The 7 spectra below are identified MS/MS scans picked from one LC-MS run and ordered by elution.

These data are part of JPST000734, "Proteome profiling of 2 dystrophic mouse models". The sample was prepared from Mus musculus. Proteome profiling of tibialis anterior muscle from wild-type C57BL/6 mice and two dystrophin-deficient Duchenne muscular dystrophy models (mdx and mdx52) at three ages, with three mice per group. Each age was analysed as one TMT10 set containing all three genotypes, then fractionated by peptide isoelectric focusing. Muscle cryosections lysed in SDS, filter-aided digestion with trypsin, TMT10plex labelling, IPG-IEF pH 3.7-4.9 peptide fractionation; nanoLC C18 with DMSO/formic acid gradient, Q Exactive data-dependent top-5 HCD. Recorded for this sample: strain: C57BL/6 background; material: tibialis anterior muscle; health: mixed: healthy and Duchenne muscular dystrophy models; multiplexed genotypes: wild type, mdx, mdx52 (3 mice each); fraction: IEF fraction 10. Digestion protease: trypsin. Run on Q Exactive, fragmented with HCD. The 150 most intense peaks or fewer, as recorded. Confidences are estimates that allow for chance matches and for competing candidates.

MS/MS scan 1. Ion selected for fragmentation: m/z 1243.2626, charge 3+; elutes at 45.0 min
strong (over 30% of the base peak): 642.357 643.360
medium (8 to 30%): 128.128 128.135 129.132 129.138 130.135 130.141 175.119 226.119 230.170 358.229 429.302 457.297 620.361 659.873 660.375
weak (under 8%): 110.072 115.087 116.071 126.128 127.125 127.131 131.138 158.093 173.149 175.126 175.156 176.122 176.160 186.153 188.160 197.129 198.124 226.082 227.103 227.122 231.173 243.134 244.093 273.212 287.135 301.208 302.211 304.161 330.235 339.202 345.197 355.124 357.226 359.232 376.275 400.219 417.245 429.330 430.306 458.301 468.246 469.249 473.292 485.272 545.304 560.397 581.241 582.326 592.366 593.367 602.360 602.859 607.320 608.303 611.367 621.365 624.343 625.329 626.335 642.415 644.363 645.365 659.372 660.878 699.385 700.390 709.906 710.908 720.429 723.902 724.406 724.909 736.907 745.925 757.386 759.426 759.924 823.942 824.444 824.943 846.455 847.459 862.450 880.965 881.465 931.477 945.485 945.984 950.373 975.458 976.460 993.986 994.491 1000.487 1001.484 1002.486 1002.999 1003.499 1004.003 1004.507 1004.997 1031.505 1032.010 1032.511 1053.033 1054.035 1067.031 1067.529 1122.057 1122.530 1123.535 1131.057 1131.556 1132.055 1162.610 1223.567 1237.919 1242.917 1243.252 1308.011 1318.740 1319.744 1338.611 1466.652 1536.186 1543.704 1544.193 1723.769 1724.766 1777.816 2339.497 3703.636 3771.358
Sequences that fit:
#1 [TMT6plex]-AGVYPEK[TMT6plex]DQAENEDGAQENTFSMDPQLER via the M+1 peak: 0.95
Explained intensity: 92%
What each peak is: 175.119 (y1), 304.161 (y2), 417.245 (y3), 545.304 (y4), 642.357 (y5), 757.386 (y6), 975.458 (y8), 1122.530 (y9), 1223.567 (y10), 1466.652 (y12), 301.208 (b1), 358.229 (b2), 457.297 (b3), 620.361 (b4), 846.455 (b6), 602.360 (b7^2), 1318.740 (b8), 659.873 (b8^2), 723.902 (b9^2), 759.426 (b10^2), 823.942 (b11^2), 880.965 (b12^2), 945.485 (b13^2), 1002.999 (b14^2), 1031.505 (b15^2), 1067.031 (b16^2), 1131.057 (b17^2), 158.093 (y1-NH3), 287.135 (y2-NH3), 400.219 (y3-NH3), 624.343 (y5-H2O), 625.329 (y5-NH3), 993.986 (b14-H2O^2), 994.491 (b14-NH3^2), 1122.057 (b17-H2O^2), 273.212 (a1), 330.235 (a2), 429.302 (a3), 592.366 (a4), 1242.917 (prec^3), 198.124 (int(PQ-CO)), 226.119 (int(PQ)), 227.103 (int(PE)), 243.134 (int(LE)), 244.093 (int(DQ)), 339.202 (int(PQL)), 468.246 (int(PQLE)), 473.292 (int(K[TMT6plex]D)), 699.385 (int(PEK[TMT6plex]D)), 230.170 (whole tag), 126.128 (tag reporter), 127.125 (tag reporter), 127.131 (tag reporter), 128.128 (tag reporter), 128.135 (tag reporter), 129.132 (tag reporter), 129.138 (tag reporter), 130.135 (tag reporter), 130.141 (tag reporter), 131.138 (tag reporter), 176.122 (y1 M+1), 227.122 (int(PQ) M+1), 231.173 (whole tag M+1), 302.211 (b1 M+1), 359.232 (b2 M+1), 430.306 (a3 M+1), 458.301 (b3 M+1), 469.249 (int(PQLE) M+1), 593.367 (a4 M+1), 602.859 (b7^2 M+1), 621.365 (b4 M+1), 626.335 (y5-NH3 M+1), 643.360 (y5 M+1), 644.363 (y5 M+2), 645.365 (y5 M+3), 660.375 (b8^2 M+1), 660.878 (b8^2 M+2), 700.390 (int(PEK[TMT6plex]D) M+1), 724.406 (b9^2 M+1), 724.909 (b9^2 M+2), 759.924 (b10^2 M+1), 824.444 (b11^2 M+1), 824.943 (b11^2 M+2), 847.459 (b6 M+1), 881.465 (b12^2 M+1), 945.984 (b13^2 M+1), 976.460 (y8 M+1), 1003.499 (b14^2 M+1), 1004.003 (b14^2 M+2), 1004.507 (b14^2 M+3), 1032.010 (b15^2 M+1), 1032.511 (b15^2 M+2), 1067.529 (b16^2 M+1), 1123.535 (y9 M+1), 1131.556 (b17^2 M+1), 1132.055 (b17^2 M+2), 1243.252 (prec^3 M+1), 1319.744 (b8 M+1)

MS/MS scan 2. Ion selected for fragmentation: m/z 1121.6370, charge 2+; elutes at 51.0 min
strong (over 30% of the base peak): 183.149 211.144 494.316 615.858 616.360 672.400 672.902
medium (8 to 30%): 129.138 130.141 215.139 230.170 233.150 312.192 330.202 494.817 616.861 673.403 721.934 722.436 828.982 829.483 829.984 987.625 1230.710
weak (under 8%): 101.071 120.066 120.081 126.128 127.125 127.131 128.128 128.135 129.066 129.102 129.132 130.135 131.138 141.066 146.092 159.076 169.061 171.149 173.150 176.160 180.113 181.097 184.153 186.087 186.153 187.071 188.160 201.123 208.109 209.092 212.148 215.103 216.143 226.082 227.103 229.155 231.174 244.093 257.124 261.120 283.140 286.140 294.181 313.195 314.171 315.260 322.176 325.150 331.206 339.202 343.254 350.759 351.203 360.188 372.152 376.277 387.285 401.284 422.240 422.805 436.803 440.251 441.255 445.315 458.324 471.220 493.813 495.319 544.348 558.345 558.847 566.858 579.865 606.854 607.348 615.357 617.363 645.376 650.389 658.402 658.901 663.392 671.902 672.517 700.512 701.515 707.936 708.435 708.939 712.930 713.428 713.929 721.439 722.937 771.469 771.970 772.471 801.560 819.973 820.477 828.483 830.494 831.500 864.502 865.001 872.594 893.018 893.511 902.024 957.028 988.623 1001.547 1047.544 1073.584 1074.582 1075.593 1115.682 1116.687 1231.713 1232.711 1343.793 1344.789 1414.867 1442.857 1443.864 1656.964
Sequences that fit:
#1 [TMT6plex]-IK[TMT6plex]TADQDLVVDAGQPLT: 0.99
Precursor mass error: -1.2 ppm; Explained intensity: 48%; Termini: one end was not made by the enzyme
What each peak is: 120.066 (y1), 233.150 (y2), 330.202 (y3), 343.254 (b1), 700.512 (b2), 801.560 (b3), 872.594 (b4), 987.625 (b5), 1115.682 (b6), 1230.710 (b7), 1343.793 (b8), 672.400 (b8^2), 1442.857 (b9), 721.934 (b9^2), 771.469 (b10^2), 1656.964 (b11), 828.982 (b11^2), 864.502 (b12^2), 893.018 (b13^2), 215.139 (y2-H2O), 312.192 (y3-H2O), 440.251 (y4-H2O), 663.392 (b8-H2O^2), 712.930 (b9-H2O^2), 819.973 (b11-H2O^2), 315.260 (a1), 672.517 (a2), 1414.867 (a9), 244.093 (int(DAG)), 257.124 (int(AGQ)), 283.140 (int(GQP)), 286.140 (int(VDA)), 314.171 (int(VVD)), 339.202 (int(QPL)), 372.152 (int(DAGQ)), 645.376 (int(K[TMT6plex]TAD)), 101.071 (imm Q), 230.170 (whole tag), 126.128 (tag reporter), 127.125 (tag reporter), 127.131 (tag reporter), 128.128 (tag reporter), 128.135 (tag reporter), 129.132 (tag reporter), 129.138 (tag reporter), 130.135 (tag reporter), 130.141 (tag reporter), 131.138 (tag reporter), 216.143 (y2-H2O M+1), 231.174 (whole tag M+1), 313.195 (y3-H2O M+1), 331.206 (y3 M+1), 441.255 (y4-H2O M+1), 672.902 (b8^2 M+1), 673.403 (b8^2 M+2), 701.515 (b2 M+1), 713.428 (b9-H2O^2 M+1), 713.929 (b9-H2O^2 M+2), 722.436 (b9^2 M+1), 722.937 (b9^2 M+2), 771.970 (b10^2 M+1), 772.471 (b10^2 M+2), 829.483 (b11^2 M+1), 829.984 (b11^2 M+2), 865.001 (b12^2 M+1), 988.623 (b5 M+1), 1116.687 (b6 M+1), 1231.713 (b7 M+1), 1232.711 (b7 M+2), 1344.789 (b8 M+1), 1443.864 (b9 M+1)

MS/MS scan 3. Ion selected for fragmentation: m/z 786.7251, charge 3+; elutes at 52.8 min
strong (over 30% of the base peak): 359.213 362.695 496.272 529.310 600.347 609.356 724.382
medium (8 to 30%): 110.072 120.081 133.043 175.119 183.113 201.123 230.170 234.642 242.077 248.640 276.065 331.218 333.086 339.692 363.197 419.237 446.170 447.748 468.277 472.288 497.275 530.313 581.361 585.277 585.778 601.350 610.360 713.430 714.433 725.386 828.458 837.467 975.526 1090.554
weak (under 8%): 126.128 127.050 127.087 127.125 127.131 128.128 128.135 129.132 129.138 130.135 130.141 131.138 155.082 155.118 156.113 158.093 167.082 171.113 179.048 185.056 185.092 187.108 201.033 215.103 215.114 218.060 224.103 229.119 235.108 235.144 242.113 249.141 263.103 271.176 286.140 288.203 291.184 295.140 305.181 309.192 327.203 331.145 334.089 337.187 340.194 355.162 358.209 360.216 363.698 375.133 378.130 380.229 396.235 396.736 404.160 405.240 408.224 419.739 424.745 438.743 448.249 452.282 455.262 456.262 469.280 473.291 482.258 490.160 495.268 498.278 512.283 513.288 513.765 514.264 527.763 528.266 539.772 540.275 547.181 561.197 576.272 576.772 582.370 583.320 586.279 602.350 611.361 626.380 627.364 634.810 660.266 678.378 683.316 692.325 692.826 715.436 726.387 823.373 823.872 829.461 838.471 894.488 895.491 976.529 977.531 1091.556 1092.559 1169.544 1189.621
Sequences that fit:
#1 [TMT6plex]-EHIN[Deamidated]LGC[Carbamidomethyl]DVDFDIAGPSIR: 0.99
Precursor mass error: +0.4 ppm; Explained intensity: 88%
What each peak is: 175.119 (y1), 288.203 (y2), 472.288 (y4), 529.310 (y5), 600.347 (y6), 713.430 (y7), 828.458 (y8), 975.526 (y9), 1090.554 (y10), 1189.621 (y11), 359.213 (b1), 496.272 (b2), 248.640 (b2^2), 609.356 (b3), 305.181 (b3^2), 724.382 (b4), 362.695 (b4^2), 837.467 (b5), 419.237 (b5^2), 894.488 (b6), 447.748 (b6^2), 527.763 (b7^2), 1169.544 (b8), 585.277 (b8^2), 634.810 (b9^2), 692.325 (b10^2), 823.373 (b12^2), 158.093 (y1-NH3), 271.176 (y2-NH3), 358.209 (y3-NH3), 455.262 (y4-NH3), 512.283 (y5-NH3), 583.320 (y6-NH3), 438.743 (b6-H2O^2), 576.272 (b8-H2O^2), 683.316 (b10-H2O^2), 331.218 (a1), 468.277 (a2), 581.361 (a3), 127.087 (int(GP-CO)), 155.082 (int(GP)), 167.082 (int(PS-H2O)), 171.113 (int(LG)), 183.113 (int(SI-H2O)), 185.092 (int(PS)), 187.108 (int(DV-CO)), 201.123 (int(SI)), 215.103 (int(DV)), 218.060 (int(GC[Carbamidomethyl])), 224.103 (int(GPS-H2O)), 229.119 (int(IN[Deamidated])), 235.108 (int(DF-CO)), 242.113 (int(GPS)), 263.103 (int(DF)), 276.065 (int(C[Carbamidomethyl]D)), 286.140 (int(N[Deamidated]LG)), 331.145 (int(LGC[Carbamidomethyl])), 333.086 (int(GC[Carbamidomethyl]D)), 375.133 (int(C[Carbamidomethyl]DV)), 378.130 (int(DFD)), 446.170 (int(N[Deamidated]LGC[Carbamidomethyl])), 490.160 (int(C[Carbamidomethyl]DVD)), 110.072 (imm H), 120.081 (imm F), 133.043 (imm C(cam)), 230.170 (whole tag), 126.128 (tag reporter), 127.125 (tag reporter), 127.131 (tag reporter), 128.128 (tag reporter), 128.135 (tag reporter), 129.132 (tag reporter), 129.138 (tag reporter), 130.135 (tag reporter), 130.141 (tag reporter), 131.138 (tag reporter), 249.141 (b2^2 M+1), 334.089 (int(GC[Carbamidomethyl]D) M+1), 360.216 (b1 M+1), 363.197 (b4^2 M+1), 363.698 (b4^2 M+2), 419.739 (b5^2 M+1), 448.249 (b6^2 M+1), 469.280 (a2 M+1), 473.291 (y4 M+1), 497.275 (b2 M+1), 498.278 (b2 M+2), 513.288 (y5-NH3 M+1), 528.266 (b7^2 M+1), 530.313 (y5 M+1), 576.772 (b8-H2O^2 M+1), 582.370 (a3 M+1), 585.778 (b8^2 M+1), 586.279 (b8^2 M+2), 601.350 (y6 M+1), 602.350 (y6 M+2), 610.360 (b3 M+1), 611.361 (b3 M+2), 692.826 (b10^2 M+1), 714.433 (y7 M+1), 715.436 (y7 M+2), 725.386 (b4 M+1), 726.387 (b4 M+2), 823.872 (b12^2 M+1), 829.461 (y8 M+1), 838.471 (b5 M+1), 895.491 (b6 M+1), 976.529 (y9 M+1), 977.531 (y9 M+2), 1091.556 (y10 M+1), 1092.559 (y10 M+2)

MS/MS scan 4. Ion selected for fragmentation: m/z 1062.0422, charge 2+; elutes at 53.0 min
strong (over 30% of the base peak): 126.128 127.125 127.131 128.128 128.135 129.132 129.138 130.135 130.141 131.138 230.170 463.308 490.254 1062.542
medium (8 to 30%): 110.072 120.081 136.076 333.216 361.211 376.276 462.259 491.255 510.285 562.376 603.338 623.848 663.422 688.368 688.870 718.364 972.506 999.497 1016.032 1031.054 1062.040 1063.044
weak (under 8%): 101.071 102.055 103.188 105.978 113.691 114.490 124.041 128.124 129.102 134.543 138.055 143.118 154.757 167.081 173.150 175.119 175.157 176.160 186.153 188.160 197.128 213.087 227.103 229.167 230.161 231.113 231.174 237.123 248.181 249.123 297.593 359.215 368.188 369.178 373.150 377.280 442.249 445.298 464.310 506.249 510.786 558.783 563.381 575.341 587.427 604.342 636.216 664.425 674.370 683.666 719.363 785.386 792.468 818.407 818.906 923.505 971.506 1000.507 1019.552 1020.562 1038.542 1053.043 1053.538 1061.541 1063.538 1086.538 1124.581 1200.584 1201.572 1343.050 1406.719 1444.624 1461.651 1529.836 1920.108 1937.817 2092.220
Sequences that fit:
#1 [TMT6plex]-MEIDD[Dehydrated]LASNMETVSK[TMT6plex]: 0.85
Precursor mass error: +0.3 ppm; Explained intensity: 80%
What each peak is: 376.276 (y1), 463.308 (y2), 562.376 (y3), 663.422 (y4), 792.468 (y5), 923.505 (y6), 1124.581 (y8), 361.211 (b1), 490.254 (b2), 603.338 (b3), 718.364 (b4), 999.497 (b7), 1086.538 (b8), 1200.584 (b9), 445.298 (y2-H2O), 333.216 (a1), 462.259 (a2), 575.341 (a3), 971.506 (a7), 1053.043 (prec-H2O^2), 1053.538 (prec-NH3^2), 1062.040 (prec^2), 369.178 (int(D[Dehydrated]LAS)), 102.055 (imm E), 230.170 (whole tag), 126.128 (tag reporter), 127.125 (tag reporter), 127.131 (tag reporter), 128.124 (tag reporter), 128.128 (tag reporter), 128.135 (tag reporter), 129.132 (tag reporter), 129.138 (tag reporter), 130.135 (tag reporter), 130.141 (tag reporter), 131.138 (tag reporter), 231.174 (whole tag M+1), 377.280 (y1 M+1), 464.310 (y2 M+1), 491.255 (b2 M+1), 563.381 (y3 M+1), 604.342 (b3 M+1), 664.425 (y4 M+1), 719.363 (b4 M+1), 972.506 (a7 M+1), 1000.507 (b7 M+1), 1062.542 (prec^2 M+1), 1063.044 (prec^2 M+2), 1063.538 (prec^2 M+3)

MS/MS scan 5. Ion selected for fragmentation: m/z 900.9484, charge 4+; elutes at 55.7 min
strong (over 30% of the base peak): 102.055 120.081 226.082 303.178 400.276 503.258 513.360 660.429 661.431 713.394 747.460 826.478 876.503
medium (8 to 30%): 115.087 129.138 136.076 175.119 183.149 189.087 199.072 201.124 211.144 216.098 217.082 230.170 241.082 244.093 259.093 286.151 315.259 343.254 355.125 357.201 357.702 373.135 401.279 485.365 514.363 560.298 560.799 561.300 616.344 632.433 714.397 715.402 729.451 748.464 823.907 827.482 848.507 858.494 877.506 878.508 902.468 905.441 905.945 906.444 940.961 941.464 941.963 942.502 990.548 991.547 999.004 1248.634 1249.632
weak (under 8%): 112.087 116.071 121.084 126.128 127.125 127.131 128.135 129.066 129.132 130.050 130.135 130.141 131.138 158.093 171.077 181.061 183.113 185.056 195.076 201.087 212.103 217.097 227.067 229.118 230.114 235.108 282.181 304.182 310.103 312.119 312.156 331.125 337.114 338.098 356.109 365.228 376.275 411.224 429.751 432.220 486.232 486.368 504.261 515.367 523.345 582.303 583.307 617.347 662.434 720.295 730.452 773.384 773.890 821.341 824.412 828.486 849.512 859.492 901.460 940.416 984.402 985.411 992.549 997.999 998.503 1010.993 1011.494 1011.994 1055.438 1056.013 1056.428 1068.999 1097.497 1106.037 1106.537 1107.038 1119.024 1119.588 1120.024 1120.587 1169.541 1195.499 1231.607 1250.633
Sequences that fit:
#1 [TMT6plex]-IGIFSENEEVTDRAYTGREFDDLPLAEQR via the M+1 peak: 0.99
Explained intensity: 82%
What each peak is: 175.119 (y1), 303.178 (y2), 432.220 (y3), 503.258 (y4), 616.344 (y5), 713.394 (y6), 357.201 (y6^2), 826.478 (y7), 773.384 (y13^2), 823.907 (y14^2), 905.441 (y15^2), 940.961 (y16^2), 343.254 (b1), 400.276 (b2), 513.360 (b3), 660.429 (b4), 747.460 (b5), 876.503 (b6), 990.548 (b7), 1119.588 (b8), 1248.634 (b9), 158.093 (y1-NH3), 286.151 (y2-NH3), 486.232 (y4-NH3), 729.451 (b5-H2O), 858.494 (b6-H2O), 1231.607 (b9-NH3), 315.259 (a1), 485.365 (a3), 632.433 (a4), 848.507 (a6), 183.113 (int(VT-H2O)), 183.149 (int(LP-CO)), 189.087 (int(SE-CO)), 199.072 (int(SE-H2O)), 201.087 (int(AE)), 201.124 (int(VT)), 211.144 (int(LP)), 216.098 (int(EN-CO)), 217.082 (int(SE)), 217.097 (int(FS-H2O)), 226.082 (int(EN-H2O)), 229.118 (int(EV)), 235.108 (int(FS)), 241.082 (int(EE-H2O)), 244.093 (int(EN)), 259.093 (int(EE)), 282.181 (int(PLA)), 331.125 (int(SEN)), 355.125 (int(ENE-H2O)), 373.135 (int(ENE)), 411.224 (int(PLAE)), 102.055 (imm E), 112.087 (imm R-NH3), 120.081 (imm F), 136.076 (imm Y), 230.170 (whole tag), 126.128 (tag reporter), 127.125 (tag reporter), 127.131 (tag reporter), 128.135 (tag reporter), 129.132 (tag reporter), 129.138 (tag reporter), 130.135 (tag reporter), 130.141 (tag reporter), 131.138 (tag reporter), 121.084 (imm F M+1), 304.182 (y2 M+1), 357.702 (y6^2 M+1), 401.279 (b2 M+1), 486.368 (a3 M+1), 504.261 (y4 M+1), 514.363 (b3 M+1), 515.367 (b3 M+2), 617.347 (y5 M+1), 661.431 (b4 M+1), 662.434 (b4 M+2), 714.397 (y6 M+1), 715.402 (y6 M+2), 730.452 (b5-H2O M+1), 748.464 (b5 M+1), 773.890 (y13^2 M+1), 824.412 (y14^2 M+1), 827.482 (y7 M+1), 828.486 (y7 M+2), 849.512 (a6 M+1), 859.492 (b6-H2O M+1), 877.506 (b6 M+1), 878.508 (b6 M+2), 905.945 (y15^2 M+1), 906.444 (y15^2 M+2), 941.464 (y16^2 M+1), 941.963 (y16^2 M+2), 991.547 (b7 M+1), 992.549 (b7 M+2), 1120.587 (b8 M+1), 1249.632 (b9 M+1), 1250.633 (b9 M+2)

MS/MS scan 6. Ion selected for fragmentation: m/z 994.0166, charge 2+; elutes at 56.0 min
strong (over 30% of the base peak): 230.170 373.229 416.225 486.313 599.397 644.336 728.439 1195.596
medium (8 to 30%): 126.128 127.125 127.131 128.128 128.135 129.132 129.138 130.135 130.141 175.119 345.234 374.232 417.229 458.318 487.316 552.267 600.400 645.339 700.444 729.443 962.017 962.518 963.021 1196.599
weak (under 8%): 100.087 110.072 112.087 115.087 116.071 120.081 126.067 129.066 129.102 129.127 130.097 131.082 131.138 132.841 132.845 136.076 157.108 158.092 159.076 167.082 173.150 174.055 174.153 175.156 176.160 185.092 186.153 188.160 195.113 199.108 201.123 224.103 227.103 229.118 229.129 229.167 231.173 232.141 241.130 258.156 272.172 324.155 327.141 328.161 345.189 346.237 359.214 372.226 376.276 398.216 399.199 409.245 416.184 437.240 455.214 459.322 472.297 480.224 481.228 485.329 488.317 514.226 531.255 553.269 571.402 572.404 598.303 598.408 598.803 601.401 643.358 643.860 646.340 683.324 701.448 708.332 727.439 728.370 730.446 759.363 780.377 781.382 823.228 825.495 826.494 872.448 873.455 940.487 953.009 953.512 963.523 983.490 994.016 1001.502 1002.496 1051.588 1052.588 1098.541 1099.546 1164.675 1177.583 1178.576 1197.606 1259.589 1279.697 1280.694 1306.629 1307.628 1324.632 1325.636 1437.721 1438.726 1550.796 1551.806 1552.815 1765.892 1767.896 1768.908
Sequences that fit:
#1 [TMT6plex]-E[Methyl]ILEPPEIDLDASM[Oxidation]R: 0.90
Precursor mass error: +0.2 ppm; Explained intensity: 89%
What each peak is: 175.119 (y1), 480.224 (y4), 708.332 (y6), 1259.589 (y11), 373.229 (b1), 486.313 (b2), 599.397 (b3), 728.439 (b4), 825.495 (b5), 1051.588 (b7), 1164.675 (b8), 1279.697 (b9), 157.108 (y1-H2O), 158.092 (y1-NH3), 258.156 (y2-CH4SO), 345.189 (y3-CH4SO), 416.225 (y4-CH4SO), 531.255 (y5-CH4SO), 644.336 (y6-CH4SO), 759.363 (y7-CH4SO), 872.448 (y8-CH4SO), 1098.541 (y10-CH4SO), 1195.596 (y11-CH4SO), 1324.632 (y12-CH4SO), 1437.721 (y13-CH4SO), 1550.796 (y14-CH4SO), 345.234 (a1), 458.318 (a2), 571.402 (a3), 700.444 (a4), 962.017 (prec-CH4SO^2), 994.016 (prec^2), 131.082 (int(AS-CO)), 159.076 (int(AS)), 195.113 (int(PP)), 199.108 (int(EP-CO)), 201.123 (int(ID-CO)), 227.103 (int(EP)), 229.118 (int(ID)), 324.155 (int(EPP)), 437.240 (int(LEPP)), 455.214 (int(PEID)), 552.267 (int(PPEID)), 683.324 (int(PEIDLD)), 112.087 (imm R-NH3), 230.170 (whole tag), 126.128 (tag reporter), 127.125 (tag reporter), 127.131 (tag reporter), 128.128 (tag reporter), 128.135 (tag reporter), 129.127 (tag reporter), 129.132 (tag reporter), 129.138 (tag reporter), 130.135 (tag reporter), 130.141 (tag reporter), 131.138 (tag reporter), 231.173 (whole tag M+1), 346.237 (a1 M+1), 374.232 (b1 M+1), 417.229 (y4-CH4SO M+1), 459.322 (a2 M+1), 481.228 (y4 M+1), 487.316 (b2 M+1), 488.317 (b2 M+2), 553.269 (int(PPEID) M+1), 572.404 (a3 M+1), 600.400 (b3 M+1), 601.401 (b3 M+2), 645.339 (y6-CH4SO M+1), 646.340 (y6-CH4SO M+2), 701.448 (a4 M+1), 729.443 (b4 M+1), 730.446 (b4 M+2), 826.494 (b5 M+1), 873.455 (y8-CH4SO M+1), 962.518 (prec-CH4SO^2 M+1), 963.021 (prec-CH4SO^2 M+2), 963.523 (prec-CH4SO^2 M+3), 1052.588 (b7 M+1), 1099.546 (y10-CH4SO M+1), 1196.599 (y11-CH4SO M+1), 1197.606 (y11-CH4SO M+2), 1280.694 (b9 M+1), 1325.636 (y12-CH4SO M+1), 1438.726 (y13-CH4SO M+1), 1551.806 (y14-CH4SO M+1), 1552.815 (y14-CH4SO M+2)

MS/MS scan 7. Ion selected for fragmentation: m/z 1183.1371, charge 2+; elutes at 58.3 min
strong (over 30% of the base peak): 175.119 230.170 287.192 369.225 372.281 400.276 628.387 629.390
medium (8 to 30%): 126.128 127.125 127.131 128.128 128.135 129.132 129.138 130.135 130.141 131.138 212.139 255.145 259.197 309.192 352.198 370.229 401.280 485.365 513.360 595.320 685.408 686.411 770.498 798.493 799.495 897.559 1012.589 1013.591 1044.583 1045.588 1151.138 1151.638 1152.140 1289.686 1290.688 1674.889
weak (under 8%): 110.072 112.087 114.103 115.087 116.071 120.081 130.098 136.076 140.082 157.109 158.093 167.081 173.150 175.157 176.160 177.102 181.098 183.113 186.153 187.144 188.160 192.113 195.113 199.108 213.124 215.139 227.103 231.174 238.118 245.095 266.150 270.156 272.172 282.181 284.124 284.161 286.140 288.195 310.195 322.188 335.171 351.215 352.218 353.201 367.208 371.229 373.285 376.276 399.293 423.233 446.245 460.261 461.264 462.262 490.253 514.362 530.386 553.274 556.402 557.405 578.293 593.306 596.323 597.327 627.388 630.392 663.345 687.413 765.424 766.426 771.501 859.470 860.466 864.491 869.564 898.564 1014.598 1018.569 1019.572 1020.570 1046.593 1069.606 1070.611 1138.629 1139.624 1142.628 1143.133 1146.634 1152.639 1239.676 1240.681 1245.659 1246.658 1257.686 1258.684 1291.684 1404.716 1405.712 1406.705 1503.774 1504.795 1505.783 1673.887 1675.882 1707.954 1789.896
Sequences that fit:
#1 [TMT6plex]-GLLDGLVN[Deamidated]GSTPM[Oxidation]VGIPEPPR: 0.95
#2 [TMT6plex]-GLLDGLVN[Deamidated]GSTP[Oxidation]MVGIPEPPR: 0.05
Precursor mass error: +1.5 ppm; Explained intensity: 86%
What each peak is (best match): 175.119 (y1), 272.172 (y2), 369.225 (y3), 595.320 (y5), 765.424 (y7), 864.491 (y8), 287.192 (b1), 400.276 (b2), 513.360 (b3), 628.387 (b4), 685.408 (b5), 798.493 (b6), 897.559 (b7), 1012.589 (b8), 1069.606 (b9), 1257.686 (b11), 157.109 (y1-H2O), 158.093 (y1-NH3), 255.145 (y2-NH3), 351.215 (y3-H2O), 352.198 (y3-NH3), 578.293 (y5-NH3), 1044.583 (y10-CH4SO), 1289.686 (y13-CH4SO), 1404.716 (y14-CH4SO), 1503.774 (y15-CH4SO), 1673.887 (y17-CH4SO), 1138.629 (b10-H2O), 1239.676 (b11-H2O), 259.197 (a1), 372.281 (a2), 485.365 (a3), 770.498 (a6), 869.564 (a7), 1151.138 (prec-CH4SO^2), 181.098 (int(TP-H2O)), 195.113 (int(PP)), 199.108 (int(TP)), 227.103 (int(PE)), 245.095 (int(PM[Oxidation])), 286.140 (int(LDG)), 112.087 (imm R-NH3), 230.170 (whole tag), 126.128 (tag reporter), 127.125 (tag reporter), 127.131 (tag reporter), 128.128 (tag reporter), 128.135 (tag reporter), 129.132 (tag reporter), 129.138 (tag reporter), 130.135 (tag reporter), 130.141 (tag reporter), 131.138 (tag reporter), 231.174 (whole tag M+1), 288.195 (b1 M+1), 352.218 (y3-H2O M+1), 353.201 (y3-NH3 M+1), 370.229 (y3 M+1), 371.229 (y3 M+2), 373.285 (a2 M+1), 401.280 (b2 M+1), 514.362 (b3 M+1), 596.323 (y5 M+1), 597.327 (y5 M+2), 629.390 (b4 M+1), 630.392 (b4 M+2), 686.411 (b5 M+1), 687.413 (b5 M+2), 766.426 (y7 M+1), 771.501 (a6 M+1), 799.495 (b6 M+1), 898.564 (b7 M+1), 1013.591 (b8 M+1), 1014.598 (b8 M+2), 1045.588 (y10-CH4SO M+1), 1046.593 (y10-CH4SO M+2), 1070.611 (b9 M+1), 1139.624 (b10-H2O M+1), 1151.638 (prec-CH4SO^2 M+1), 1152.140 (prec-CH4SO^2 M+2), 1152.639 (prec-CH4SO^2 M+3), 1240.681 (b11-H2O M+1), 1258.684 (b11 M+1), 1290.688 (y13-CH4SO M+1), 1291.684 (y13-CH4SO M+2), 1405.712 (y14-CH4SO M+1), 1406.705 (y14-CH4SO M+2), 1674.889 (y17-CH4SO M+1), 1675.882 (y17-CH4SO M+2)